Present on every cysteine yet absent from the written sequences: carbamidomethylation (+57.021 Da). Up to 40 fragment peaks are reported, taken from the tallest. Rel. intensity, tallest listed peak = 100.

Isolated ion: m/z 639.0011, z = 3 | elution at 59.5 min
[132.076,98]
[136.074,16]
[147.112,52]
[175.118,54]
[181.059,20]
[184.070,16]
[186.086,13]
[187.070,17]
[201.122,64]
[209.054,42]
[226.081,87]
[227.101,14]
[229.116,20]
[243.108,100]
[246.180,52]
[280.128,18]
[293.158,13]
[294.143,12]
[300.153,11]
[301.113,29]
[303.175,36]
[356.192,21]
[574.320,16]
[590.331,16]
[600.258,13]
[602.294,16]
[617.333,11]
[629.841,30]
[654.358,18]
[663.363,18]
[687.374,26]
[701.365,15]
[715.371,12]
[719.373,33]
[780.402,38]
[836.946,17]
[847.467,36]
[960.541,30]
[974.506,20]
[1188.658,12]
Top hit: NQLGENADLLKENMVVK (almost certain, 99%)
Monoisotopic mass: 1913.9881 Da; Matched intensity: 58%; Protein match: Elongation factor P (efp, A0A0K2GC09); Species: Nitrospira moscoviensis
Peak annotations:
m/z 147.112: y1
m/z 246.180: y2
m/z 590.331: y5
m/z 719.373: y6
m/z 847.467: y7
m/z 960.541: y8
m/z 1188.658: y10
m/z 687.374: y12++
m/z 780.402: y14++
m/z 836.946: y15++
m/z 243.108: b2
m/z 356.192: b3
m/z 701.365: y6-H2O
m/z 226.081: b2-NH3
m/z 186.086: int NA
m/z 187.070: int GE
m/z 201.122: int DL-CO
m/z 229.116: int DL
m/z 300.153: int LGE
m/z 301.113: int GEN

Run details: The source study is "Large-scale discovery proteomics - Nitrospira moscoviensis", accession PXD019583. Sample organism: Nitrospira moscoviensis. The protein sample was treated with trypsin for digestion. The data come from Q Exactive.